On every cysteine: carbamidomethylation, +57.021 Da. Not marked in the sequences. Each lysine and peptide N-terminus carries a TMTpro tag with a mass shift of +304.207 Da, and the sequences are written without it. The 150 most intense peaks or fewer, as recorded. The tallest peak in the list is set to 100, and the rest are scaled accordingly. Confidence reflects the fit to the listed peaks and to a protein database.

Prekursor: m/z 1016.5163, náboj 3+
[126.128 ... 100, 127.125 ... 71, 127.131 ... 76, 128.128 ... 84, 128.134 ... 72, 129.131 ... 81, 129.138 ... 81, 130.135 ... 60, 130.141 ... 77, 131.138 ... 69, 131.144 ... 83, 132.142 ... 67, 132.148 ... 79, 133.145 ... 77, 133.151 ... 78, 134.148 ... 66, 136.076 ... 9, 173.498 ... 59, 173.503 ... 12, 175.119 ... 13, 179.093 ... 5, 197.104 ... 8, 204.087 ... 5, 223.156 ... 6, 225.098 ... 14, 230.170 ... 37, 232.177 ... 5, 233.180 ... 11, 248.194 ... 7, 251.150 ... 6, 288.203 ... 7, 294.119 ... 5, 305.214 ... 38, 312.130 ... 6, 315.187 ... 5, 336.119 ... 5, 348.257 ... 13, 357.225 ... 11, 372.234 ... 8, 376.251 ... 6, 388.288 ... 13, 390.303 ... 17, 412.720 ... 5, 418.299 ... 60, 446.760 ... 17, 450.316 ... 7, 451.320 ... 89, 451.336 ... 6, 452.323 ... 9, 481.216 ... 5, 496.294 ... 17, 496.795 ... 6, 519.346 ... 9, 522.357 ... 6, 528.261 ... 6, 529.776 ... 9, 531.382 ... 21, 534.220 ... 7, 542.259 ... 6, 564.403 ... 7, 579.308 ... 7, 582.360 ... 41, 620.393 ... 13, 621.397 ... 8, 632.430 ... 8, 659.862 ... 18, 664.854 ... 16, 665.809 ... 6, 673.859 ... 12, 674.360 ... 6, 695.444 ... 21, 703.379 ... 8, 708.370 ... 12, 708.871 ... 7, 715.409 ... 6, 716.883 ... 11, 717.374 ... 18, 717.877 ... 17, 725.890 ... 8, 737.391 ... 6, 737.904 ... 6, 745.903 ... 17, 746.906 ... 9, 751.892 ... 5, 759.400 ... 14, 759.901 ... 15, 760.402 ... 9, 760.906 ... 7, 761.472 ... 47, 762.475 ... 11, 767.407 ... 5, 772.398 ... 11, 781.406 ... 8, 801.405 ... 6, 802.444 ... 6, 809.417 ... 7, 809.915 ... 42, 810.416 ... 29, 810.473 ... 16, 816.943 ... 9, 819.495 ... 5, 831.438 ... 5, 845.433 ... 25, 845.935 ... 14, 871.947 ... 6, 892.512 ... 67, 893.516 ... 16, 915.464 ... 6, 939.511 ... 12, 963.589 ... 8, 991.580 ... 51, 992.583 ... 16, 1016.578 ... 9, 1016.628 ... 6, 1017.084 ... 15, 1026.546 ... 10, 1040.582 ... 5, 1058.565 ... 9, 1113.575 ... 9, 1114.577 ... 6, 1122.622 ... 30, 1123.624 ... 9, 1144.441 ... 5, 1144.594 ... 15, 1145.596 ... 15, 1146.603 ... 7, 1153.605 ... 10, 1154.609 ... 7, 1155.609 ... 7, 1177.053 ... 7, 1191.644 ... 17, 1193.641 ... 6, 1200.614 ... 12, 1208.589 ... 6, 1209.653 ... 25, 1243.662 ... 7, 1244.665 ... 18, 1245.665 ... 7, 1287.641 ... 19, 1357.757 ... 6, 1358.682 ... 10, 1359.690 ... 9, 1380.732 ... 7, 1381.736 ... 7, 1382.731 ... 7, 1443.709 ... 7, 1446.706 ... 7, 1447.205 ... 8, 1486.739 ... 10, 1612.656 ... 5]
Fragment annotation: 451.320 is y1; 582.360 is y2; 695.444 is y3; 810.473 is y4; 939.511 is y5; 1026.546 is y6; 1113.575 is y7; 1200.614 is y8; 1287.641 is y9; 1358.682 is y10; 1486.739 is y12; 418.299 is b1; 531.382 is b2; 632.430 is b3; 761.472 is b4; 892.512 is b5; 991.580 is b6; 1122.622 is b7; 1209.653 is b8; 673.859 is b9++; 717.374 is b10++; 781.406 is b11++; 809.915 is b12++; 845.433 is b13++; 1177.053 is b20++; 1191.644 is b8-H2O; 664.854 is b9-H2O++; 708.370 is b10-H2O++; 772.398 is b11-H2O++; 801.405 is b12-NH3++; 871.947 is b14-H2O++; 915.464 is b15-H2O++; 390.303 is a1; 963.589 is a6; 197.104 is internal SH-CO; 225.098 is internal SH; 294.119 is internal SHS-H2O; 312.130 is internal SHS; 305.214 is intact tag; 126.128 is tag reporter; 127.125 is tag reporter; 127.131 is tag reporter; 128.128 is tag reporter; 128.134 is tag reporter; 129.131 is tag reporter; 129.138 is tag reporter; 130.135 is tag reporter; 130.141 is tag reporter; 131.138 is tag reporter; 131.144 is tag reporter; 132.142 is tag reporter; 132.148 is tag reporter; 133.145 is tag reporter; 133.151 is tag reporter; 134.148 is tag reporter; 452.323 is y1 iso1; 674.360 is b9++ iso1; 708.871 is b10-H2O++ iso1; 717.877 is b10++ iso1; 762.475 is b4 iso1; 810.416 is b12++ iso1; 845.935 is b13++ iso1; 893.516 is b5 iso1; 992.583 is b6 iso1; 1114.577 is y7 iso1; 1123.624 is b7 iso1; 1359.690 is y10 iso1
Putative peptide: LLTEMVMSHSQGAASSSSEDLMK
Certainty: 99%
Modifications: only the fixed ones; Formula: C115[13C]14H217N29[15N]4O44S3; Monoisotopic mass: 3046.5270 Da; From protein: Golgi associated, gamma adaptin ear containing, ARF binding protein 1 (Gga1, A0A8I6GLY6); Residues the ladder does not order: none

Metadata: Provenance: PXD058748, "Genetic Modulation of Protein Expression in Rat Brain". organism=Rattus norvegicus. Experimental condition: material: whole brain. Enzyme: trypsin. Mass spectrometer Orbitrap Fusion, fragmentation HCD.